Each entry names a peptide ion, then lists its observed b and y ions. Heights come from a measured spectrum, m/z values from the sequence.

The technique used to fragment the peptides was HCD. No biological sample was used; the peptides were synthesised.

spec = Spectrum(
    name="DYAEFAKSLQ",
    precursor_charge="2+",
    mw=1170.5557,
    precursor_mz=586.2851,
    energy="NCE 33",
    data={147.076: (100, "y1"), 260.160: (13, "y2"), 279.098: (91, "b2"), 347.200: (10, "y6(2+)"), 350.135: (32, "b3"), 475.287: (29, "y4"), 479.177: (11, "b4"), 546.325: (33, "y5"), 626.246: (3, "b5"), 693.393: (42, "y6"), 697.283: (2, "b6"), 822.436: (18, "y7"), 893.473: (21, "y8"), 912.410: (4, "b8")}
)

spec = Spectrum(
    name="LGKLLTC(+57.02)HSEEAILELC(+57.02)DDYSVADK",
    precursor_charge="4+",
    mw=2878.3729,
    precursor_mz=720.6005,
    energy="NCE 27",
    data={147.113: (10, "y1"), 171.113: (9, "b2"), 262.140: (7, "y2"), 333.177: (20, "y3"), 432.245: (4, "y4"), 484.922: (3, "b13(3+)"), 519.277: (16, "y5"), 525.376: (3, "b5"), 536.716: (19, "y9(2+)"), 570.298: (3, "b10(2+)"), 593.258: (11, "y10(2+)"), 634.819: (7, "b11(2+)"), 670.337: (81, "b12(2+)"), 682.341: (23, "y6"), 726.879: (100, "b13(2+)"), 783.421: (40, "b14(2+)"), 797.368: (22, "y7"), 847.943: (100, "b15(2+)"), 903.763: (8, "y23(3+)"), 904.485: (25, "b16(2+)"), 912.395: (59, "y8"), 1072.425: (54, "y9"), 1099.527: (5, "b19(2+)"), 1185.509: (15, "y10"), 1314.552: (5, "y11"), 1339.667: (5, "b12")}
)

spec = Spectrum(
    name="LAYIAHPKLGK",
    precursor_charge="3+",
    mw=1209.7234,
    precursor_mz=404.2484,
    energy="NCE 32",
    data={147.113: (8, "y1"), 185.128: (16, "b2"), 204.134: (16, "y2"), 271.687: (2, "y5(2+)"), 317.218: (26, "y3"), 340.216: (13, "y6(2+)"), 348.192: (13, "b3"), 375.735: (10, "y7(2+)"), 432.277: (13, "y8(2+)"), 445.313: (11, "y4"), 513.808: (9, "y9(2+)"), 542.366: (100, "y5"), 549.327: (7, "y10(2+)"), 679.425: (14, "y6"), 750.462: (28, "y7"), 863.546: (9, "y8")}
)

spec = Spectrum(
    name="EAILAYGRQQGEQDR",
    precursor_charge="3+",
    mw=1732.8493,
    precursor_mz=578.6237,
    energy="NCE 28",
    data={175.119: (3, "y1"), 201.087: (14, "b2"), 314.171: (9, "b3"), 418.204: (1, "y3"), 427.255: (1, "b4"), 508.747: (2, "y8(2+)"), 537.258: (23, "y9(2+)"), 604.269: (2, "y5"), 618.789: (67, "y10(2+)"), 654.308: (100, "y11(2+)"), 710.850: (73, "y12(2+)"), 767.392: (18, "y13(2+)"), 802.911: (2, "y14(2+)")}
)

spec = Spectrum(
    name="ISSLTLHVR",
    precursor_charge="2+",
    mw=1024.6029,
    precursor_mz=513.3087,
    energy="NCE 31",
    data={175.119: (15, "y1"), 201.123: (35, "b2"), 262.669: (2, "y4(2+)"), 274.187: (12, "y2"), 288.155: (9, "b3"), 313.193: (11, "y5(2+)"), 369.735: (13, "y6(2+)"), 411.246: (35, "y3"), 413.251: (31, "y7(2+)"), 456.767: (51, "y8(2+)"), 502.287: (2, "b5"), 524.330: (38, "y4"), 625.378: (92, "y5"), 738.462: (30, "y6"), 752.430: (2, "b7"), 825.494: (98, "y7"), 912.526: (100, "y8")}
)

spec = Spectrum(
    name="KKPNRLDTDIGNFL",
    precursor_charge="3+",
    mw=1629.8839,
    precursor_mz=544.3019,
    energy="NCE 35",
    data={129.102: (57, "b2(2+)"), 132.102: (51, "y1"), 257.197: (24, "b2"), 279.170: (31, "y2"), 426.756: (3, "b7(2+)"), 477.280: (2, "b8(2+)"), 534.793: (86, "b9(2+)"), 591.336: (42, "b10(2+)"), 619.846: (51, "b11(2+)"), 676.868: (100, "b12(2+)"), 750.402: (19, "b13(2+)"), 852.505: (4, "b7"), 1068.580: (9, "b9"), 1238.685: (3, "b11"), 1352.728: (3, "b12")}
)

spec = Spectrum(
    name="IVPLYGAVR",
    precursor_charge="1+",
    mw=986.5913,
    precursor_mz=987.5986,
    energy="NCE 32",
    data={175.119: (100, "y1"), 213.160: (8, "b2"), 274.187: (6, "y2"), 310.213: (10, "b3"), 345.224: (6, "y3"), 402.246: (13, "y4"), 423.297: (8, "b4"), 565.309: (8, "y5"), 586.360: (15, "b5"), 643.381: (11, "b6"), 678.393: (3, "y6"), 714.419: (41, "b7"), 775.446: (34, "y7"), 813.487: (25, "b8")}
)

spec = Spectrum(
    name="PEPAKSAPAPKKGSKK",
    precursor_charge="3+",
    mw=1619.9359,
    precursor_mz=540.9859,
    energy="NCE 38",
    data={147.113: (29, "y1"), 227.103: (100, "b2"), 275.208: (10, "y2"), 386.756: (30, "y7(2+)"), 419.261: (25, "y4"), 470.801: (23, "y9(2+)"), 506.319: (12, "y10(2+)"), 547.356: (32, "y5"), 549.835: (27, "y11(2+)"), 613.883: (44, "y12(2+)"), 649.401: (32, "y13(2+)"), 675.451: (11, "y6"), 697.928: (98, "y14(2+)"), 772.504: (61, "y7"), 843.541: (12, "y8"), 940.594: (81, "y9"), 1011.631: (16, "y10"), 1098.663: (35, "y11")}
)

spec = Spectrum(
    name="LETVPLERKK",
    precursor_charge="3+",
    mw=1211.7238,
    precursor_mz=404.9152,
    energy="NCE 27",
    data={147.113: (4, "y1"), 243.134: (18, "b2"), 344.182: (2, "b3"), 385.748: (100, "y6(2+)"), 431.309: (2, "y3"), 435.282: (8, "y7(2+)"), 485.806: (24, "y8(2+)"), 550.327: (26, "y9(2+)"), 560.352: (5, "y4"), 673.436: (4, "y5"), 770.488: (41, "y6"), 869.557: (1, "y7")}
)

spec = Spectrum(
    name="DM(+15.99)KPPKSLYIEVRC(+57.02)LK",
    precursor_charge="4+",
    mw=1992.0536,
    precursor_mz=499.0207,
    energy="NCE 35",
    data={147.113: (26, "y1"), 260.197: (5, "y2"), 263.070: (18, "b2"), 338.202: (62, "y5(2+)"), 357.186: (4, "b6(2+)"), 391.165: (3, "b3"), 398.562: (1, "y9(3+)"), 400.702: (3, "b7(2+)"), 402.723: (7, "y6(2+)"), 420.228: (5, "y3"), 427.573: (1, "y10(3+)"), 457.244: (3, "b8(2+)"), 459.266: (28, "y7(2+)"), 470.271: (10, "y11(3+)"), 473.251: (2, "b12(3+)"), 488.217: (4, "b4"), 502.622: (16, "y12(3+)"), 525.285: (1, "b13(3+)"), 534.973: (100, "y13(3+)"), 538.776: (3, "b9(2+)"), 540.797: (72, "y8(2+)"), 576.329: (7, "y4"), 577.671: (27, "y14(3+)"), 597.339: (26, "y9(2+)"), 626.683: (3, "y15(3+)"), 640.855: (63, "y10(2+)"), 675.397: (11, "y5"), 704.903: (10, "y11(2+)"), 753.429: (28, "y12(2+)"), 787.424: (3, "b13(2+)"), 801.955: (14, "y13(2+)"), 804.440: (19, "y6"), 917.524: (11, "y7"), 1080.587: (6, "y8"), 1280.703: (1, "y10")}
)